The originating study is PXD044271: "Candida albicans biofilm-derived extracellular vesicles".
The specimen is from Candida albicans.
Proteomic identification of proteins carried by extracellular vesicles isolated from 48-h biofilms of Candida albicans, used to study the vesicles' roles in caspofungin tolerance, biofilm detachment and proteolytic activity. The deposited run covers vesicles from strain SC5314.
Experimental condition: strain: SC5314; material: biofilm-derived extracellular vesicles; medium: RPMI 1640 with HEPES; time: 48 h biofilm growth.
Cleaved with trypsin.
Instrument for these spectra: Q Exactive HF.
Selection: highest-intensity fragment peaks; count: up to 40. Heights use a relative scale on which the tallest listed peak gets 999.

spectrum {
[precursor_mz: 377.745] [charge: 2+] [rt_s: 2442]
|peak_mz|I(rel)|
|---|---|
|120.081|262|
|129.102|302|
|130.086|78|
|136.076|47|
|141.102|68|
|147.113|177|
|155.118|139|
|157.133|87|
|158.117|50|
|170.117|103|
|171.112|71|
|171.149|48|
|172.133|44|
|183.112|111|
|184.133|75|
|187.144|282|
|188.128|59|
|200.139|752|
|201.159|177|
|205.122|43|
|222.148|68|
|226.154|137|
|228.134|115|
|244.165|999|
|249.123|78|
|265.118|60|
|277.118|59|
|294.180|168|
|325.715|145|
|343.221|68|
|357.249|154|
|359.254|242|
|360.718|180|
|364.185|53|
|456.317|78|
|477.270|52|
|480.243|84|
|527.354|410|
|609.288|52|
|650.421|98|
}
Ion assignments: 129.102: y1-H2O+; 130.086: y1-NH3+; 147.113: y1+; 171.112: internal AV; 200.139: a2+; 226.154: y2-H2O+; 228.134: b2+; 244.165: y2+; 357.249: y3+; 456.317: y4+; 527.354: y5+
Candidate: NIAVIPK
Certainty: 99%
PTMs: none; Calculated mass: 753.4749 Da; Matched intensity: 52%; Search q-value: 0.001; Protein: D-xylose reductase [NAD(P)H] (GRE3, A0A1D8PNK3); Location: 317-323